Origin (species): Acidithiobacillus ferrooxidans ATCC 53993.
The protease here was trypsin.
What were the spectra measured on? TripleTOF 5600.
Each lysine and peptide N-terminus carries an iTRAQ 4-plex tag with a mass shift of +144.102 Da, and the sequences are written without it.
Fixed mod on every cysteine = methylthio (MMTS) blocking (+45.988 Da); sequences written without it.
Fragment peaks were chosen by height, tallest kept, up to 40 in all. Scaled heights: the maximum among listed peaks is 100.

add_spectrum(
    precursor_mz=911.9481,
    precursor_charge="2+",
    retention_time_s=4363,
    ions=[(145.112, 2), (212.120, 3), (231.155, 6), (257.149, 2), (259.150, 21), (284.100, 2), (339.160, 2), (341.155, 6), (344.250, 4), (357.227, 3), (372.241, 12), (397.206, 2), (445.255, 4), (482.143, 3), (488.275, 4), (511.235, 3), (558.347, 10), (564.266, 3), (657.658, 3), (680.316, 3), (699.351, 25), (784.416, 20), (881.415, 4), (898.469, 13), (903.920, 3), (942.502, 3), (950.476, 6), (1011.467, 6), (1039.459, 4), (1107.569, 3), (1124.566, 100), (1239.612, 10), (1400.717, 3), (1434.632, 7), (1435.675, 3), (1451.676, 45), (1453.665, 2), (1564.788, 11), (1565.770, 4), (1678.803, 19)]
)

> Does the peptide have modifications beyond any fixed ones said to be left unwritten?
No modification to report.

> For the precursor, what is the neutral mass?
Result 1821.882 Da; calc: (m/z − 1.00728) × 2.

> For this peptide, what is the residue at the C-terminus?
Arginine, symbol R.

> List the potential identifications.
NLPDDPENPELGNVR
Certainty: 99%
Next best: none

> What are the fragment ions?
231.155 -> a1, 259.150 -> b1, 372.241 -> b2, 397.206 -> int PELG, 445.255 -> y4, 699.351 -> b5, 784.416 -> y7, 898.469 -> y8, 1124.566 -> y10, 1239.612 -> y11, 1434.632 -> y13-NH3, 1435.675 -> b12, 1451.676 -> y13, 1564.788 -> y14

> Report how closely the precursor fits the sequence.
The m/z should be 911.9562 in theory, so the error is -8.9 ppm.

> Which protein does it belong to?
Tetratricopeptide repeat protein (DN052_04110, A0A2W1K6C2), residues 266 to 280.